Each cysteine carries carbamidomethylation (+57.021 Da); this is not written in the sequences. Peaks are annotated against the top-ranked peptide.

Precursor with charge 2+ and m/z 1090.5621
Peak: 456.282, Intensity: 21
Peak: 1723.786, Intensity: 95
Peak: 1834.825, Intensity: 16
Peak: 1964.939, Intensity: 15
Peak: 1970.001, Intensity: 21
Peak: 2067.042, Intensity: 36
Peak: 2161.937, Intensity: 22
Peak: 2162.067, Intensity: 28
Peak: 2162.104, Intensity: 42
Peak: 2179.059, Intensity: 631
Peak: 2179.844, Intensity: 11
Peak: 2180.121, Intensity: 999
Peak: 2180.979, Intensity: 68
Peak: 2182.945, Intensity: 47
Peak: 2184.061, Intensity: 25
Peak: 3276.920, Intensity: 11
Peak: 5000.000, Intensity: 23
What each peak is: precursor at 2180.121, y17 at 2067.042, y16 at 1970.001
Peptide: IPPYHYIHVLDQNTNVTR (confidence 0.60) / something else (confidence 0.40)

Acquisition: This sample is of Adineta vaga origin. The sample: material: whole animal soluble protein extract. The proteins underwent trypsin digestion. The instrument in this experiment was timsTOF Pro.